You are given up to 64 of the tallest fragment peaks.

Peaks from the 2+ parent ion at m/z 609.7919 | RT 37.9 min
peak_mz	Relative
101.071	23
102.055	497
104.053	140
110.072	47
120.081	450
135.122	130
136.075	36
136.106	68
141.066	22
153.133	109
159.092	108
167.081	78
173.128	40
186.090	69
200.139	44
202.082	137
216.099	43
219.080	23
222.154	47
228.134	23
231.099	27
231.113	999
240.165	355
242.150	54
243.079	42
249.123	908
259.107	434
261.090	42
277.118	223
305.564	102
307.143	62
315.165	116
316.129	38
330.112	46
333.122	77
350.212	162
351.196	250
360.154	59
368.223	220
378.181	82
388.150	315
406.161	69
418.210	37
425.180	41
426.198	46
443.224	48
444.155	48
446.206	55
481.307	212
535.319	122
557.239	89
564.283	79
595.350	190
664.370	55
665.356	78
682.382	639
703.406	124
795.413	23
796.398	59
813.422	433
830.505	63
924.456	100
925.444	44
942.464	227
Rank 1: EFEMSNLQSK(+6.02)
Assignment confidence: 0.99
Mods: a heavy SILAC label on K10
Chemical formula: C45[13C]6H81N13O19S
Monoisotopic mass: 1217.5694 Da
Mass error: -0.1 ppm
Intensity explained: 74%
Bond coverage: 8 of 9
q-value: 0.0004
Order not fixed by the main ion series: E1-F2
Peak assignments: y1 (153.13), y2 (240.17), y3 (368.22), y4 (481.31), y5 (595.35), y6 (682.38), y7 (813.42), y8 (942.46), b2 (277.12), b3 (406.16), y1-H2O (135.12), y1-NH3 (136.11), y2-H2O (222.15), y3-H2O (350.21), y3-NH3 (351.20), y6-H2O (664.37), y6-NH3 (665.36), y7-H2O (795.41), y7-NH3 (796.40), y8-H2O (924.46), y8-NH3 (925.44), b2-H2O (259.11), b3-H2O (388.15), a1 (102.06), a2 (249.12), int. NL-CO (200.14), int. SN (202.08), int. QS (216.10), int. MS (219.08), int. NL (228.13), int. LQ (242.15), int. EM-H2O (243.08), int. EM (261.09), int. SNL (315.17), int. MSN (333.12), int. SNLQ (443.22), int. MSNL (446.21), Imm-Q (101.07), Imm-M (104.05), Imm-F (120.08)

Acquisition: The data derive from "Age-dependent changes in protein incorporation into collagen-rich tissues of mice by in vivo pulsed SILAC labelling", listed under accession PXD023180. Organism of origin: Mus musculus. Sample details: treatment: pulsed SILAC heavy lysine diet. Proteins were proteolysed with trypsin. The spectra were recorded with HCD fragmentation.